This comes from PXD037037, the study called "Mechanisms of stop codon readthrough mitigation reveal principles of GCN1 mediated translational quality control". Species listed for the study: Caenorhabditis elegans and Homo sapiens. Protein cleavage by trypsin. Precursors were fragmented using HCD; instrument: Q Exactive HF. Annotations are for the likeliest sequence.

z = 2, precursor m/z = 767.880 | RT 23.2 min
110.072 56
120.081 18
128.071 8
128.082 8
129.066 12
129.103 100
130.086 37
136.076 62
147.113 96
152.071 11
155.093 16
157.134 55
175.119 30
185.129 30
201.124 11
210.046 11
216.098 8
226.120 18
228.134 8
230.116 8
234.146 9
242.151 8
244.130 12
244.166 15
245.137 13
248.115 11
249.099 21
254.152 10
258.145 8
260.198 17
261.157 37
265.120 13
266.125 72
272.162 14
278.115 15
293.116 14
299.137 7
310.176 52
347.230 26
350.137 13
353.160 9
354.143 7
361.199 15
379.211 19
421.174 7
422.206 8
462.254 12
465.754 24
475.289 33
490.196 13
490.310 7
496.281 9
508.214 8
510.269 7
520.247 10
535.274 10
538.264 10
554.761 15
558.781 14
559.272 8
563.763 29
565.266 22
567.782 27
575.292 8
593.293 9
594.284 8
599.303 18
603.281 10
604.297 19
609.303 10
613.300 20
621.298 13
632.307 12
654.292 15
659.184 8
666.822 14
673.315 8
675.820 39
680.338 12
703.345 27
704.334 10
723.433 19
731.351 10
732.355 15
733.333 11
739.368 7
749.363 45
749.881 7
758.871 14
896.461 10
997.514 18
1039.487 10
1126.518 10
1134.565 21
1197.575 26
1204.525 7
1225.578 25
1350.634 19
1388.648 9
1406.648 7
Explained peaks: 129.103 = y1-H2O | 147.113 = y1 | 136.076 = Imm-Y | 110.072 = Imm-H | 157.134 = a2 | 310.176 = y2 | 675.820 = y11++ | 130.086 = y1-NH3 | 185.129 = b2 | 563.763 = b10++ | 567.782 = y9++ | 1225.578 = b11 | 1134.565 = y9 | 613.300 = b11++ | 1350.634 = y11 | 604.297 = b11-H2O++ | 997.514 = y8 | 554.761 = b10-H2O++ | 732.355 = y12++ | 244.166 = a3 | 272.162 = b3 | 666.822 = y11-H2O++ | 558.781 = y9-H2O++ | 758.871 = parent-H2O++ | 621.298 = b6-H2O | 632.307 = y10++ | 201.124 = int IS | 1039.487 = b9 | 896.461 = y7 | 254.152 = b3-H2O | 520.247 = b9++ | 538.264 = b5 | 1126.518 = b10 | 496.281 = y4 | 593.293 = y5-H2O | 1388.648 = b12 | 559.272 = y9-NH3++ | 594.284 = y5-NH3 | 510.269 = a5 | 354.143 = int SEH
Candidate peptides:
1. AISEHTERDSVYK	99%
Modified residues: none
Elemental formula: C65H103N19O24
Calculated monoisotopic mass: 1533.7423 Da
Backbone bonds with an ion: 10 of 12
Organism: Caenorhabditis elegans
Measured neutral mass: 1533.745 Da